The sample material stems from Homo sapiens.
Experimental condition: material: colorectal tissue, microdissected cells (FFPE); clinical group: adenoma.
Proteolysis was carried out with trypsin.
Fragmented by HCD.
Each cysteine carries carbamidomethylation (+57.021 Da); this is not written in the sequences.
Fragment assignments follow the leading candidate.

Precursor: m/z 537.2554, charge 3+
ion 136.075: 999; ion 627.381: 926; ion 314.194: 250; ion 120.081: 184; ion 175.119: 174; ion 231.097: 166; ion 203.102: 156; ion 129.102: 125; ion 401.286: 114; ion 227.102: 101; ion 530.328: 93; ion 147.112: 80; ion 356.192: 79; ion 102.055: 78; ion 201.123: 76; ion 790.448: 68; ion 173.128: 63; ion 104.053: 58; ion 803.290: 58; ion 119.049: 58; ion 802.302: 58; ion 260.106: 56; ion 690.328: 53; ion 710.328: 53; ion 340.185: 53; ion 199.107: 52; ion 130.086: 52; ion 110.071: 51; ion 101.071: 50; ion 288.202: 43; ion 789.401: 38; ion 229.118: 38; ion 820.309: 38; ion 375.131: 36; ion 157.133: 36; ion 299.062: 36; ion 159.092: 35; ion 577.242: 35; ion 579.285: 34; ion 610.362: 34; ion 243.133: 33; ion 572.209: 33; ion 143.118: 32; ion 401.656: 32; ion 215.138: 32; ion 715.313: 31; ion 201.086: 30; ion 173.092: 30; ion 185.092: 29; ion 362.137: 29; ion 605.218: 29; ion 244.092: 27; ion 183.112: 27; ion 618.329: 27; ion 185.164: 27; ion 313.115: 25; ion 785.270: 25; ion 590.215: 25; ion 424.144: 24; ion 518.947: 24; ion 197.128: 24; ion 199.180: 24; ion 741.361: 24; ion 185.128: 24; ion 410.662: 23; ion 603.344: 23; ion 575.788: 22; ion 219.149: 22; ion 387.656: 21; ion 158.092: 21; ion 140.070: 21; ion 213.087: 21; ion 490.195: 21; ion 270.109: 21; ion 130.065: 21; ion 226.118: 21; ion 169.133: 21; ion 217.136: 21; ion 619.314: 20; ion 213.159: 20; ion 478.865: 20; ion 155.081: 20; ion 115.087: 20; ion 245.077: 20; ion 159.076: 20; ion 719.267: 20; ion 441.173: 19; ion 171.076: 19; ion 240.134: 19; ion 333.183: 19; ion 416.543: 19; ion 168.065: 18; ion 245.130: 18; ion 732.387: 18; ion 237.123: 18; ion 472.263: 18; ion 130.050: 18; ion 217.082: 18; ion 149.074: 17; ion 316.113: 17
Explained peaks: imm. Y at 136.075; y5 at 627.381; y5^2 at 314.194; y1 at 175.119; b2 at 231.097; a2 at 203.102; y3 at 401.286; int(PE) at 227.102; y4 at 530.328; imm. E at 102.055; y6 at 790.448; imm. M at 104.053; b7-17 at 803.290; b7-18 at 802.302; int(MQ) at 260.106; y11^2 at 690.328; int(PEI) at 340.185; int(PE-28) at 199.107; imm. Q at 101.071; y2 at 288.202; b7 at 820.309; int(MQD) at 375.131; int(EI) at 243.133; int(EI-28) at 215.138; b3 at 362.137; b5 at 605.218; int(QD) at 244.092; y1-17 at 158.092; b2-18 at 213.087; b4 at 490.195; b6 at 719.267
Best candidate: TEMQDNTYPEILR - confident, 99%
Molecular formula: C68H108N18O25S
Calculated mass: 1608.7454 Da
Precursor error: -0.6 ppm
Source protein: ATP-dependent RNA helicase DHX15 (DHX15, O43143)
Residues: 492-504
Taxon: Homo sapiens
Measured neutral mass: 1608.744 Da
Order taken from the database: T1-E2
Probable co-eluting peptide: VDHVQMIVLDEADK, charge 3, m/z 537.94; its peaks: y1 at 147.112; y5 at 577.242; b5 at 579.285; b6 at 710.328; y7 at 789.401